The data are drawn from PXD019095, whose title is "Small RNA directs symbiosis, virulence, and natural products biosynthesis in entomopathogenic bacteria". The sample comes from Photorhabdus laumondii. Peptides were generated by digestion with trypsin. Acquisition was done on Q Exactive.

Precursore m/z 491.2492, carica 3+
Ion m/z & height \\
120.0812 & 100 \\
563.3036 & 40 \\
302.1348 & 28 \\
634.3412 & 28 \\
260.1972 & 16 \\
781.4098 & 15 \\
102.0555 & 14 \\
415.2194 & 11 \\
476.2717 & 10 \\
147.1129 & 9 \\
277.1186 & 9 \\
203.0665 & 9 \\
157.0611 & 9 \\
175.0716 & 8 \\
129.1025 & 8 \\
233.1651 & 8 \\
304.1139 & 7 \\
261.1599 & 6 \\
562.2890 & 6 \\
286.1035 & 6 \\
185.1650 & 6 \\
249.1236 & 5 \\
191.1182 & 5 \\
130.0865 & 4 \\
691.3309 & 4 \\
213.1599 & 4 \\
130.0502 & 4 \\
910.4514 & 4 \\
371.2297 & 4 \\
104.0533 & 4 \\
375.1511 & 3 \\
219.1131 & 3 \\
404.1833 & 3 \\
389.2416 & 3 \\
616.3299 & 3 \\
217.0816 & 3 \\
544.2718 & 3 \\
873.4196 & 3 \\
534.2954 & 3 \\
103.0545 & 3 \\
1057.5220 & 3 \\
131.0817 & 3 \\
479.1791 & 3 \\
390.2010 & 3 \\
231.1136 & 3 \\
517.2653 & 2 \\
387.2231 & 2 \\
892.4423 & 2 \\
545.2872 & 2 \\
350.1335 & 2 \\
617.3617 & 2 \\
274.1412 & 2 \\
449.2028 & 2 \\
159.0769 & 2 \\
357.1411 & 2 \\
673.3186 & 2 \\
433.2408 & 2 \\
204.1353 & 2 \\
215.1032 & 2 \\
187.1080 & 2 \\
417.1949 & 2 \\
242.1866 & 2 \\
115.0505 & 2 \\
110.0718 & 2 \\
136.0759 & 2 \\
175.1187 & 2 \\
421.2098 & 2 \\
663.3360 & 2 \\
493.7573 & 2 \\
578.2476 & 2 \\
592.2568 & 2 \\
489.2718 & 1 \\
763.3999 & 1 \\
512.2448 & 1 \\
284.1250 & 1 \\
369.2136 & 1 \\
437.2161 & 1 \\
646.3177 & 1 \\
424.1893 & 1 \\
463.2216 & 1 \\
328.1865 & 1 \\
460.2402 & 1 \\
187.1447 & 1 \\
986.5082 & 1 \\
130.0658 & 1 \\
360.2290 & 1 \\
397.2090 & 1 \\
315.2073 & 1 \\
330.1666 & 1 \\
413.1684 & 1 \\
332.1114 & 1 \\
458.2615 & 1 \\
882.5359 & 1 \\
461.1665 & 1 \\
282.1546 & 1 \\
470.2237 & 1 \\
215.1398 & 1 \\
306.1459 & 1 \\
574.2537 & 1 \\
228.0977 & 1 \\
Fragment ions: 147.1129 -> y(1)+; 260.1972 -> y(2)+; 389.2416 -> y(3)+; 476.2717 -> y(4)+; 563.3036 -> y(5)+; 282.1546 -> y(5)++; 634.3412 -> y(6)+; 781.4098 -> y(7)+; 910.4514 -> y(8)+; 1057.5220 -> y(9)+; 203.0665 -> b(2)+; 302.1348 -> b(3)+; 415.2194 -> b(4)+; 562.2890 -> b(5)+; 691.3309 -> b(6)+; 129.1025 -> y(1)-H2O+; 130.0865 -> y(1)-NH3+; 242.1866 -> y(2)-H2O+; 371.2297 -> y(3)-H2O+; 458.2615 -> y(4)-H2O+; 616.3299 -> y(6)-H2O+; 763.3999 -> y(7)-H2O+; 892.4423 -> y(8)-H2O+; 284.1250 -> b(3)-H2O+; 397.2090 -> b(4)-H2O+; 544.2718 -> b(5)-H2O+; 673.3186 -> b(6)-H2O+; 175.0716 -> a(2)+; 274.1412 -> a(3)+; 387.2231 -> a(4)+; 534.2954 -> a(5)+; 663.3360 -> a(6)+; 131.0817 -> internal AS-CO; 159.0769 -> internal AS; 185.1650 -> internal VL-CO; 187.1080 -> internal DV-CO; 191.1182 -> internal FA-CO; 213.1599 -> internal VL; 215.1032 -> internal DV; 217.0816 -> internal SE; 219.1131 -> internal FA; 233.1651 -> internal LF-CO; 249.1236 -> internal FE-CO; 261.1599 -> internal LF; 277.1186 -> internal FE; 286.1035 -> internal SSE-H2O; 304.1139 -> internal SSE; 306.1459 -> internal FAS; 328.1865 -> internal DVL; 330.1666 -> internal SEL; 360.2290 -> internal VLF; 375.1511 -> internal ASSE; 390.2010 -> internal LFE; 417.1949 -> internal SSEL; 424.1893 -> internal FEF; 489.2718 -> internal VLFE; 102.0555 -> immonium E; 120.0812 -> immonium F
Peptide: SDVLFEFASSELK 99%
Elemental formula: C67H102N14O23 | Calculated monoisotopic mass: 1470.7242 Da | Precursor error: +1.0 ppm | Protein: Outer membrane protein A (ompA, A0A6L9JDQ2) | Position in protein: 238-250 | Species: Photorhabdus laumondii | Neutral mass: 1470.726 Da